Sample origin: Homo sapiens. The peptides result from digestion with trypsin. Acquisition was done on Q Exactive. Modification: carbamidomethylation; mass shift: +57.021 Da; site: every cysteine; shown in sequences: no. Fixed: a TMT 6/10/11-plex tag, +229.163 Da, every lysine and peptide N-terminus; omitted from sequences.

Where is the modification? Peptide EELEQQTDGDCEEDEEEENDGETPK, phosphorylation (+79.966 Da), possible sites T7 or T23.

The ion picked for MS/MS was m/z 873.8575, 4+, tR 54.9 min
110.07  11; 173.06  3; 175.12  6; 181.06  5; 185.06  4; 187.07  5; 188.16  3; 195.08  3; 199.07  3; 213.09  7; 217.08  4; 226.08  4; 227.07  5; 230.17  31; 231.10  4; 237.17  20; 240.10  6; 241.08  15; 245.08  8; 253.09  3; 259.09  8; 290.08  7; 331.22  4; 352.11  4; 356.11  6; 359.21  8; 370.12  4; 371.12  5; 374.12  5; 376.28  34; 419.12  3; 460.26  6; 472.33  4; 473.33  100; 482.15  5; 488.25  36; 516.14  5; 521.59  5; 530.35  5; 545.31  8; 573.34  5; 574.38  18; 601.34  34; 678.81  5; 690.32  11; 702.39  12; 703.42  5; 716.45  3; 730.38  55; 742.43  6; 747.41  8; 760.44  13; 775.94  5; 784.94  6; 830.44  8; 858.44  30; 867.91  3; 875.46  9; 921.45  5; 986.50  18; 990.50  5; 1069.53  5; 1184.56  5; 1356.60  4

The modification resides on T7; written in full, EELEQQT[+79.9663]DGDCEEDEEEENDGETPK. A fit to y3 at 574.38, y5 at 760.44 and y6 at 875.46 is obtained with T7 and not with T23.

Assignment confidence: 99%
Peak labels: 376.28 = y1, 473.33 = y2, 237.17 = y2 2+, 574.38 = y3, 703.42 = y4, 760.44 = y5, 875.46 = y6, 359.21 = b1, 488.25 = b2, 601.34 = b3, 730.38 = b4, 858.44 = b5, 986.50 = b6, 742.43 = y5-H2O, 1069.53 = b7-H3PO4, 1184.56 = b8-H3PO4, 1356.60 = b10-H3PO4, 331.22 = a1, 460.26 = a2, 573.34 = a3, 702.39 = a4, 830.44 = a5, 173.06 = int. DG, 187.07 = int. GE, 213.09 = int. ET-H2O, 217.08 = int. ED-CO, 227.07 = int. ED-H2O, 231.10 = int. ET, 241.08 = int. EE-H2O, 245.08 = int. ED, 259.09 = int. EE, 290.08 = int. CE, 356.11 = int. EED-H2O, 374.12 = int. EED, 419.12 = int. CEE, 230.17 = whole tag